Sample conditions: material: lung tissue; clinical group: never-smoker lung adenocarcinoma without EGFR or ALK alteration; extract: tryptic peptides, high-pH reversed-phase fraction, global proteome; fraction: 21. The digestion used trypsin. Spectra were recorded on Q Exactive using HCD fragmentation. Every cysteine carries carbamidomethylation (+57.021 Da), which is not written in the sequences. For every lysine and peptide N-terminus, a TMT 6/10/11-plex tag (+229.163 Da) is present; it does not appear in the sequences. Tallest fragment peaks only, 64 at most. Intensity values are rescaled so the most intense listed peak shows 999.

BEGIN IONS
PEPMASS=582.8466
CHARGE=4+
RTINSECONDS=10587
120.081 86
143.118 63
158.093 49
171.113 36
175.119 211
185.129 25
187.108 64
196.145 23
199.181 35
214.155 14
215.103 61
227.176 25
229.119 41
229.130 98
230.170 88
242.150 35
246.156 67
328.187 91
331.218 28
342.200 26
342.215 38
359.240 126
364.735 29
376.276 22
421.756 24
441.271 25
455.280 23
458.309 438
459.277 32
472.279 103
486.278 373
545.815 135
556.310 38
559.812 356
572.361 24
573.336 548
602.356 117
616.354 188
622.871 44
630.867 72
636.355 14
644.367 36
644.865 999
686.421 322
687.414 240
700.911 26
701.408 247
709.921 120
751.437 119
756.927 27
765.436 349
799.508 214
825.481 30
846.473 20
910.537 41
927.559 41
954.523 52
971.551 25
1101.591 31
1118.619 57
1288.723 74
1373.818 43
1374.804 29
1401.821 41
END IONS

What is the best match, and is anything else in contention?
  TQLRNEFIGLQLLDVLAR: high

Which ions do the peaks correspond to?
120.081: Imm-F
143.118: int. IG-CO
158.093: y1-NH3
171.113: int. IG
175.119: y1
185.129: int. LA
187.108: int. DV-CO
199.181: int. LL-CO
214.155: int. QL-CO
215.103: int. DV
227.176: int. LL
229.119: int. LD
229.130: y2-NH3
230.170: whole tag
242.150: int. QL
246.156: y2
328.187: int. LDV
331.218: b1
342.200: int. LLD
342.215: y3-NH3
359.240: y3
364.735: b4++
421.756: b5++
441.271: b2-H2O
455.280: y8-H2O++
458.309: y4
459.277: b2
486.278: b6++
556.310: y5-NH3
559.812: b7++
572.361: b3
573.336: y5
616.354: b8++
636.355: b9-NH3++
644.865: b9++
686.421: y6
701.408: b10++
756.927: b11-NH3++
765.436: b11++
799.508: y7
825.481: b5-NH3
910.537: y8-NH3
927.559: y8
954.523: b6-NH3
971.551: b6
1101.591: b7-NH3
1118.619: b7
1288.723: b9

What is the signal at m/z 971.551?
The m/z 971.551 peak is b6, meaning the first 6 residues (TQLRNE), charge 1+.

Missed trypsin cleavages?
n = 1; after R4.